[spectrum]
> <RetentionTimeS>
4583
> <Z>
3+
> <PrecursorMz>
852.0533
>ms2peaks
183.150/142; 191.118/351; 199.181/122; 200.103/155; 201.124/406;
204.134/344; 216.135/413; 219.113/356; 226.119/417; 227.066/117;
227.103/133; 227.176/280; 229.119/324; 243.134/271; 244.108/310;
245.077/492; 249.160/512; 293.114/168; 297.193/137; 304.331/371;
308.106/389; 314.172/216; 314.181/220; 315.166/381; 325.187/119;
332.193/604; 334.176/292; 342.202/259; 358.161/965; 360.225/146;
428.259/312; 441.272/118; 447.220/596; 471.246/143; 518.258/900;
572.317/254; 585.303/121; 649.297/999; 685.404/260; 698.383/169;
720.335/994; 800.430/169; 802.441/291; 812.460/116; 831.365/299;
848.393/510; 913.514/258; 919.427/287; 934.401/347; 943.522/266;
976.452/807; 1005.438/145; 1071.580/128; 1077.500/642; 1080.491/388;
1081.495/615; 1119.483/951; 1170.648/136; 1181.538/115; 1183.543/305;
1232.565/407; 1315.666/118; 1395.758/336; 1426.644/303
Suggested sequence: SKWGILDIEDC(cam)C(cam)TGAQAMADQGK, 99%
Precursor mass error: +3.2 ppm | Explained intensity: 46% | Neutral mass: 2553.138 Da | Residues the ladder does not order: S1-K2, W3-I5, E9-C12, G22-K23
Fragment ions: 204.134 = y2; 216.135 = b2; 314.181 = y3-H2O; 315.166 = y3-NH3; 332.193 = y3; 342.202 = int(ILD); 358.161 = int(DIE); 447.220 = y4; 471.246 = int(LDIE); 518.258 = y5; 572.317 = b5; 649.297 = y6; 685.404 = b6; 720.335 = y7; 800.430 = b7; 831.365 = y8-NH3; 848.393 = y8; 913.514 = b8; 919.427 = y9; 976.452 = y10; 1077.500 = y11

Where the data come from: Digestion: trypsin. The experiment used Q Exactive as its mass spectrometer.